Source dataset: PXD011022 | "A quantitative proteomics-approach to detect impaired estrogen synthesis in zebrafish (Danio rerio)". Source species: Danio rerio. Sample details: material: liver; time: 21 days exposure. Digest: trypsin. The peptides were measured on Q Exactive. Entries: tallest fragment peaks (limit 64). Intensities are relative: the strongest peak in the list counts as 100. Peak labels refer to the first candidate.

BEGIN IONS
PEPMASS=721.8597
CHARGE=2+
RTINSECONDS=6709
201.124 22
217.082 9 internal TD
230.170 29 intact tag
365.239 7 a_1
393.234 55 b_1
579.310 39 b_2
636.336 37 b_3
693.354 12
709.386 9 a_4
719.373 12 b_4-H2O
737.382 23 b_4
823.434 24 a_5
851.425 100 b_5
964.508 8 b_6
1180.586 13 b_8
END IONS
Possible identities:
1. (tmt)-YWGTNITDLM, firm
Formula: C63[13C]4H100N13[15N]O19S | Backbone bonds with an ion: 7 of 9 | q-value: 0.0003 | From protein: chymotrypsin (ctrb.1, Q7SX97) | Protein positions: 189-198 | Protein's organism: Danio rerio | Precursor neutral mass: 1441.705 Da | Specificity: one end was not made by the enzyme | Residues whose order the peaks leave open: T7-D8, L9-M10